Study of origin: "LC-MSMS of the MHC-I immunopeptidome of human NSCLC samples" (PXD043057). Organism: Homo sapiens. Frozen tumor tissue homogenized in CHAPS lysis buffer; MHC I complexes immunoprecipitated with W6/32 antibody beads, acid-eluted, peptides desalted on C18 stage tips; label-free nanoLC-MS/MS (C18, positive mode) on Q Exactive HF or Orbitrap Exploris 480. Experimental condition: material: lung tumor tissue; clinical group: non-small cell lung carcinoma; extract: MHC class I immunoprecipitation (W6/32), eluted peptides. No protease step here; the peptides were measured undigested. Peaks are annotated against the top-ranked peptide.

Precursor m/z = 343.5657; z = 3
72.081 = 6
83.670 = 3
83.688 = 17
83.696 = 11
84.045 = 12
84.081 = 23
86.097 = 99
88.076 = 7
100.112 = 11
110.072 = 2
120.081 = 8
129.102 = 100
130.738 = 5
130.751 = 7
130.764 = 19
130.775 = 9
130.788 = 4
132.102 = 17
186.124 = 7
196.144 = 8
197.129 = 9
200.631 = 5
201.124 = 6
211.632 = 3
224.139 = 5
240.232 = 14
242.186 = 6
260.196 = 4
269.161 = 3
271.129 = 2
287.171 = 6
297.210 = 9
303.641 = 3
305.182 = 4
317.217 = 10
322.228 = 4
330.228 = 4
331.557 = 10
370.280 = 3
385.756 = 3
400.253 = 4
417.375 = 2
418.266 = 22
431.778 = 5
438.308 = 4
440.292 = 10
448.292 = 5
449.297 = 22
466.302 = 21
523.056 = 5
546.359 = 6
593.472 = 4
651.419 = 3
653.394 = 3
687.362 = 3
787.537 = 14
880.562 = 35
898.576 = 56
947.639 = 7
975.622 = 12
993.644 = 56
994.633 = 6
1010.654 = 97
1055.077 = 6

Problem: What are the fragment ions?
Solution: [(132.102, "y1 +L"), (260.196, "y2 +K"), (317.217, "y3 +G"), (418.266, "y4 +T"), (546.359, "y5 +K"), (330.228, "y6²⁺ +L"), (787.537, "y7 +K"), (449.297, "b8²⁺"), (242.186, "y2-H2O"), (400.253, "y4-H2O"), (200.631, "y4-H2O²⁺"), (201.124, "y4-NH3²⁺"), (385.756, "y7-NH3²⁺"), (224.139, "b2-H2O"), (466.302, "b4-NH3"), (297.210, "b5-H2O²⁺"), (880.562, "b8-NH3"), (440.292, "b8-H2O²⁺"), (269.161, "internal-KTG-H2O"), (287.171, "internal-KTG"), (370.280, "internal-KLK"), (84.045, "immonium Q-NH3"), (84.081, "immonium K-NH3"), (86.097, "immonium L/I")]

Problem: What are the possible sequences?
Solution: {"QLKLKTGKL": "99%"}

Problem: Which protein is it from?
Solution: Cathepsin S (CTSS, P25774), residues 151 to 159.